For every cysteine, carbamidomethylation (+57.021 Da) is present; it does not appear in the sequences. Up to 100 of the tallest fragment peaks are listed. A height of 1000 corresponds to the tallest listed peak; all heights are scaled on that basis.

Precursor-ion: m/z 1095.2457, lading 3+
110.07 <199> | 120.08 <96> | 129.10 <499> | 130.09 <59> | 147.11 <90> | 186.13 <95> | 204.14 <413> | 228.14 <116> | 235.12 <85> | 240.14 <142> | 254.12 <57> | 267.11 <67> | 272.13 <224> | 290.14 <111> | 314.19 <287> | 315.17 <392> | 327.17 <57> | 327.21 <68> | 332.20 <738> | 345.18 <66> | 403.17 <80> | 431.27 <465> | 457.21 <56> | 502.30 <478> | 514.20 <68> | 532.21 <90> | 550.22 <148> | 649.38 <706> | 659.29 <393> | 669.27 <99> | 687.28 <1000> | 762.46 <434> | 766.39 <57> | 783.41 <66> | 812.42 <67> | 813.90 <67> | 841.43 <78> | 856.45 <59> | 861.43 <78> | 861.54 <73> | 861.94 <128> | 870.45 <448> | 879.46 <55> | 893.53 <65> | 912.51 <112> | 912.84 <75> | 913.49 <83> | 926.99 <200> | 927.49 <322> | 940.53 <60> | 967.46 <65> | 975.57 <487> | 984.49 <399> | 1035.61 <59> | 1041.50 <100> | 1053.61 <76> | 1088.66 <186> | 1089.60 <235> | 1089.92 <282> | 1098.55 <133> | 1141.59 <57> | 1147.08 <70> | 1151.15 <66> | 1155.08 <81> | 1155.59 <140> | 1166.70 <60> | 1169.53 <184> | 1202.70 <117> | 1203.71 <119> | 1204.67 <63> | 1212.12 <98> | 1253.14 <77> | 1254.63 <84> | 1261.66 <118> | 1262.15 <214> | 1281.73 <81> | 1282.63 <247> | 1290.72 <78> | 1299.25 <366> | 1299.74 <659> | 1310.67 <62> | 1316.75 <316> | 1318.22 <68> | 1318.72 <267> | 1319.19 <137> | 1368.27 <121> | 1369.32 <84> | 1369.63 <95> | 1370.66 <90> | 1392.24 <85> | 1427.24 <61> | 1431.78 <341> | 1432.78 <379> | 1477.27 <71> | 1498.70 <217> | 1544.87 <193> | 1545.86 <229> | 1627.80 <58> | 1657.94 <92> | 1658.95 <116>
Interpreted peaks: 147.11 [y1 +K] | 204.14 [y2 +G] | 332.20 [y3 +Q] | 431.27 [y4 +V] | 502.30 [y5 +A] | 649.38 [y6 +F] | 762.46 [y7 +I] | 861.54 [y8 +V] | 975.57 [y9 +N] | 1088.66 [y10 +I] | 1202.70 [y11 +N] | 1316.75 [y12 +N] | 1431.78 [y13 +D] | 1544.87 [y14 +I] | 1657.94 [y15 +L] | 893.53 [y16++ +K] | 1299.25 [y24++] | 290.14 [b3 +STT] | 550.22 [b5 +ME] | 687.28 [b6 +H] | 1169.53 [b11] | 1282.63 [b12 +L] | 1498.70 [b14 +SE] | 813.90 [b15++ +K] | 870.45 [b16++ +L] | 926.99 [b17++ +I] | 1098.55 [b20++ +DNN] | 1155.08 [b21++ +I] | 1212.12 [b22++ +N] | 1261.66 [b23++ +V] | 1427.24 [b26++ +IFA] | 129.10 [y1-H2O] | 130.09 [y1-NH3] | 186.13 [y2-H2O] | 314.19 [y3-H2O] | 315.17 [y3-NH3] | 1290.72 [y24-NH3++] | 272.13 [b3-H2O] | 403.17 [b4-H2O] | 532.21 [b5-H2O] | 669.27 [b6-H2O] | 861.43 [b16-H2O++] | 1253.14 [b23-NH3++] | 659.29 [a6] | 1254.63 [a12] | 228.14 [int. NI] | 235.12 [int. HP] | 267.11 [int. EH] | 327.17 [int. SEK-H2O] | 327.21 [int. INV] | 345.18 [int. SEK] | 457.21 [int. IDNN] | 110.07 [imm H] | 120.08 [imm F] | 927.49 [b17++ isotope] | 1155.59 [b21++ isotope] | 1203.71 [y11 isotope] | 1262.15 [b23++ isotope] | 1299.74 [y24++ isotope] | 1432.78 [y13 isotope] | 1545.86 [y14 isotope] | 1658.95 [y15 isotope]
Candidates, best first:
* STTMEHPSLGQLSEKLIDNNINVIFAVQGK, 0.99
PTMs: none | Elemental formula: C143H235N39O47S | Calculated monoisotopic mass: 3282.6918 Da | Matched intensity: 79% | Protein: Integrin beta-8 (ITGB8, P26012) | Location: 317-346 | Organism: Homo sapiens | Order taken from the database: S1-T3, M4-E5, P7-Q11, S13-E14

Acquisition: Material from Homo sapiens was analysed. Peptides were produced with trypsin as the protease. The spectra were recorded with HCD fragmentation.